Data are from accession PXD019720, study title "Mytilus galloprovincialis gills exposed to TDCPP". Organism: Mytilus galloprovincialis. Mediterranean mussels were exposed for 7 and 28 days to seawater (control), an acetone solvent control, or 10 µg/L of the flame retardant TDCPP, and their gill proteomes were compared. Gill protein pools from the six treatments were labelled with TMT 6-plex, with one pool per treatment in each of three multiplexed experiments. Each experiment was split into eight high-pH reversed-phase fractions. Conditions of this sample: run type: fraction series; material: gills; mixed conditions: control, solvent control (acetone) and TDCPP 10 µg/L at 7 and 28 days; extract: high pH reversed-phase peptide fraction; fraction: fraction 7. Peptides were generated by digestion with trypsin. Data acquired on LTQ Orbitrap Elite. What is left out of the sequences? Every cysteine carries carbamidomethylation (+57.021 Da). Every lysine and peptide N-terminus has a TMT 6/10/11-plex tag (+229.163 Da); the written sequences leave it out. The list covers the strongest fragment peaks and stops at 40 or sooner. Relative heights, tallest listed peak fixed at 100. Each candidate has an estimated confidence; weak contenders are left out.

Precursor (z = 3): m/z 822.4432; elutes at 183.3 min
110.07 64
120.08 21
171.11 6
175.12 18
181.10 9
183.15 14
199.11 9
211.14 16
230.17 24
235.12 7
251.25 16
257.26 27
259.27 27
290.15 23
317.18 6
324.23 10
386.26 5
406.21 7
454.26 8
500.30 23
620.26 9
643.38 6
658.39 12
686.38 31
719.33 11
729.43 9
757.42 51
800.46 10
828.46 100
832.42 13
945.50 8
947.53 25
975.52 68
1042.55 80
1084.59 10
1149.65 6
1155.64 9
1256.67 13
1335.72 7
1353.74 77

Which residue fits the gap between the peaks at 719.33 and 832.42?
They sit 113.09 apart, and that matches leucine or isoleucine (L/I) (residue mass 113.08).

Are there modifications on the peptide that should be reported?
No.

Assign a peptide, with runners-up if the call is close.
  GVNWAAFHPTLPLIVSGADDR | high, 99%

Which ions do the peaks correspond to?
y1	175.12
y2	290.15
y6	620.26
y7	719.33
y8	832.42
y9	945.50
y10	1042.55
y11	1155.64
y12	1256.67
y13	1353.74
b2	386.26
b3	500.30
b4	686.38
b5	757.42
b6	828.46
b7	975.52
y13-H2O	1335.72
a4	658.39
a5	729.43
a6	800.46
a7	947.53
int(PT-CO)	171.11
int(PT-H2O)	181.10
int(LP-CO)	183.15
int(PT)	199.11
int(LP)	211.14
int(HP)	235.12
int(LPL)	324.23
imm. H	110.07
imm. F	120.08
tag ion	230.17

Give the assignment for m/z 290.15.
m/z 290.15, ion y2, the last 2 residues (DR), charge 1+.

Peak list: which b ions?
b2, b3, b4, b5, b6 and b7.

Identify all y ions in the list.
y1, y2, y6, y7, y8, y9, y10, y11, y12 and y13.